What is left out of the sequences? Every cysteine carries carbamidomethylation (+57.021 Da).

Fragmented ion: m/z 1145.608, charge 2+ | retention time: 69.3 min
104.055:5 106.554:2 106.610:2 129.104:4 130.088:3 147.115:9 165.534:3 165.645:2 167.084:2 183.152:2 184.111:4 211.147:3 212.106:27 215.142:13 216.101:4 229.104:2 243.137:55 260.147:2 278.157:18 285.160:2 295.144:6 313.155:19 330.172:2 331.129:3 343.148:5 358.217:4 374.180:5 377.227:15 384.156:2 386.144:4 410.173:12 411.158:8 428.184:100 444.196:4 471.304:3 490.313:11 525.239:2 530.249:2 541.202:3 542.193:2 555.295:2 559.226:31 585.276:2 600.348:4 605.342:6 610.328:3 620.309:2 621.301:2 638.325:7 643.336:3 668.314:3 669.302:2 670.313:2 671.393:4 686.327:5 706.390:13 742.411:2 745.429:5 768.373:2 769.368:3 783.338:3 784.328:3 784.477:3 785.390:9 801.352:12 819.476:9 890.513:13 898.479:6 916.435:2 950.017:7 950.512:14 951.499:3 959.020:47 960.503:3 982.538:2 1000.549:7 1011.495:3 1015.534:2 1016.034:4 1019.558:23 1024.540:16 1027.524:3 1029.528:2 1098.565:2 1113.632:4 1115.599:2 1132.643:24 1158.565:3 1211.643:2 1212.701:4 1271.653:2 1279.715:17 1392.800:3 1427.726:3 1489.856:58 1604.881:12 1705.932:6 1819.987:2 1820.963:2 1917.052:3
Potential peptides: {"LEMPNTDPLFIEALTDIVMK": "high"}
PTMs: none; Explained intensity: 80%; Bonds covered: 18 of 19; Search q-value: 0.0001; Organism: Brochothrix thermosphacta; Order taken from the database: L1-E2
Fragment matches: 428.18 = int PNTD; 1489.86 = y13; 243.14 = b2; 959.02 = y17(2+); 212.11 = int PN; 1132.64 = y10; 1019.56 = y9; 313.16 = int PNT; 278.16 = y2; 1279.72 = y11; 1024.54 = y18(2+); 377.23 = y3; 950.51 = y17-NH3(2+); 706.39 = y6; 890.51 = y8; 215.14 = a2; 1604.88 = y14; 801.35 = b7; 490.31 = y4; 819.48 = y7; 147.12 = y1; 638.33 = int PNTDPL; 950.02 = y17-H2O(2+); 605.34 = y5; 295.14 = int PNT-H2O; 1705.93 = y15; 374.18 = b3; 104.06 = Imm-M; 686.33 = b6; 343.15 = int MPN; 745.43 = y13(2+); 129.10 = y1-H2O; 1016.03 = y18-NH3(2+); 184.11 = int PN-CO; 358.22 = int PLF; 444.20 = int MPNT; 216.10 = int NT; 600.35 = int PLFIE; 1392.80 = y12; 471.30 = int PLFI; 1011.50 = b9; 211.15 = int PL; 1158.57 = b10; 130.09 = y1-NH3; 783.34 = b7-H2O; 784.33 = b7-NH3; 331.13 = int NTD; 668.31 = b6-H2O; 229.10 = int MP; 585.28 = b5; 330.17 = int LTD; 1819.99 = y16; 183.15 = int PL-CO; 669.30 = b6-NH3; 1015.53 = y18-H2O(2+); 260.15 = y2-H2O; 525.24 = int PNTDP; 1271.65 = b11

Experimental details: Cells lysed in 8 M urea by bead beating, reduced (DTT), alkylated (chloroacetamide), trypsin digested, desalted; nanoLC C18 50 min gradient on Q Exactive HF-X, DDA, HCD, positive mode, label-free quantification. Recorded for this sample: material: bacterial cells; medium: meat simulation medium; time: exponential growth phase. Protein cleavage by trypsin. MS2 spectra: HCD, acquired on Q Exactive HF-X.